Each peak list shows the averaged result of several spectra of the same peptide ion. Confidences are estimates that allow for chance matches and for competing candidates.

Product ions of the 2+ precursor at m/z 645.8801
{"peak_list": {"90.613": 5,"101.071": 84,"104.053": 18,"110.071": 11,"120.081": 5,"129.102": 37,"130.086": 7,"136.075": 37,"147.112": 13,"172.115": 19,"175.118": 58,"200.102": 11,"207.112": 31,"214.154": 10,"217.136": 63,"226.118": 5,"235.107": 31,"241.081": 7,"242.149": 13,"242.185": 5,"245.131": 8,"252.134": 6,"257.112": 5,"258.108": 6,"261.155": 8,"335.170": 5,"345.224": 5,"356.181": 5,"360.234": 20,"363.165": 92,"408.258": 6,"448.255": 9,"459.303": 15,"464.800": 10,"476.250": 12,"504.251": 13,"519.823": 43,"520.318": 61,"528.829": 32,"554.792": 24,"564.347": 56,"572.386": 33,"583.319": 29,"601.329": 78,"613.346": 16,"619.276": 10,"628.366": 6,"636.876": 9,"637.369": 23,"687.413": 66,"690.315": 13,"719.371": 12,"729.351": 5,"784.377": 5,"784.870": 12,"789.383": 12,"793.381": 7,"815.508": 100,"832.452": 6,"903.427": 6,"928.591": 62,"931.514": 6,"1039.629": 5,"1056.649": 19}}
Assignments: 175.118 = y1 +R | 360.234 = y3 +GK | 459.303 = y4 +V | 572.386 = y5 +I | 687.413 = y6 +D | 815.508 = y7 +K | 408.258 = y7²⁺ | 928.591 = y8 +I | 464.800 = y8²⁺ | 1056.649 = y9 +Q | 528.829 = y9²⁺ | 564.347 = y10²⁺ +A | 235.107 = b2 +YA | 363.165 = b3 +Q | 476.250 = b4 +I | 719.371 = b6 +KD | 832.452 = b7 +I | 931.514 = b8 +V | 1039.629 = y9-NH3 | 519.823 = y9-H2O²⁺ | 520.318 = y9-NH3²⁺ | 207.112 = a2 | 335.170 = a3 | 448.255 = a4 | 636.876 = prec-H2O²⁺ | 637.369 = prec-NH3²⁺ | 200.102 = int(AQ) | 214.154 = int(QI-CO) | 242.149 = int(QI) | 242.185 = int(IK) | 101.071 = imm(Q) | 136.075 = imm(Y)
Peptide candidates:
#1 YAQIKDIVGKR (99%)
Modified residues: none; Molecular formula: C58H99N17O16; Protein: 5-methyltetrahydropteroyltriglutamate--homocysteine methyltransferase (metE, P25665); Position in protein: 305-315; Order not shown by the fragments: G9-K10

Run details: The sample was taken from Escherichia coli. Peptide fragmentation: HCD.